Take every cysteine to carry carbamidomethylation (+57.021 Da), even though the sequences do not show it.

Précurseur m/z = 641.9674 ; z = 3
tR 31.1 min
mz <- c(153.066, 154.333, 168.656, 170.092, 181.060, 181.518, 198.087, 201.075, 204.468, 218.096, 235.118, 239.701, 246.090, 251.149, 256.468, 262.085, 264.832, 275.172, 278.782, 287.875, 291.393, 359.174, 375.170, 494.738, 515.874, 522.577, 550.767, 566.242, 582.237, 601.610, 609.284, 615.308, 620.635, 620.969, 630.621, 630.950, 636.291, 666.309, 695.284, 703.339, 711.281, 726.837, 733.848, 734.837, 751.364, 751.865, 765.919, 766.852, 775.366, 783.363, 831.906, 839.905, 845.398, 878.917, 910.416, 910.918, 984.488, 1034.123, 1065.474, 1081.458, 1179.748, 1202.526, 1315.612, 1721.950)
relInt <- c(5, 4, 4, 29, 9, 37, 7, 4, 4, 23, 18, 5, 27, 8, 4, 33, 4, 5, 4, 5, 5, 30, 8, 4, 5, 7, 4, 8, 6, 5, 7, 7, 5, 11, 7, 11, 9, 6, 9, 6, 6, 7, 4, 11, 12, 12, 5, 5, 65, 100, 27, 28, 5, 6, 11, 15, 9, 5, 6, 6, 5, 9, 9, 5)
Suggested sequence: NM[Oxidation]LPHLHEQLEMCQK
Probability: 98%
PTMs: oxidation on M2
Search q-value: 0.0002
Protein's organism: Chlamydomonas reinhardtii
Neutral mass: 1922.880 Da
Peak labels:
b_2-CH4SO 198.09
b_2 262.09
y_2 275.17
b_3 375.17
b_8²⁺ 494.74
y_4 566.24
b_5 609.28
b_10²⁺ 615.31
p-CH4SO³⁺ 620.64
p-CH4SO³⁺ iso1 620.97
p-NH3³⁺ 636.29
y_5 695.28
y_11²⁺ 726.84
y_12-NH3²⁺ 766.85
y_12²⁺ 775.37
y_13²⁺ 831.91
y_8 1065.47
y_9 1202.53
y_10 1315.61

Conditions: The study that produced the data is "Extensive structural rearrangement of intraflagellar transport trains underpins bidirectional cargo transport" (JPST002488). Material from Chlamydomonas reinhardtii was analysed. Sample details: strain: CC-4422 (dhc1b-3, mt+); genotype: dhc1b-3 temperature-sensitive dynein-2 heavy chain mutant; material: cilia; treatment: 34 °C for 10 hours, in situ DSSO cross-linking; medium: Tris-acetate-phosphate (TAP); extract: DSSO cross-linked peptides, size exclusion chromatography fraction; fraction: SEC C4. The enzyme used for digestion was trypsin. The spectra were recorded on Orbitrap Eclipse.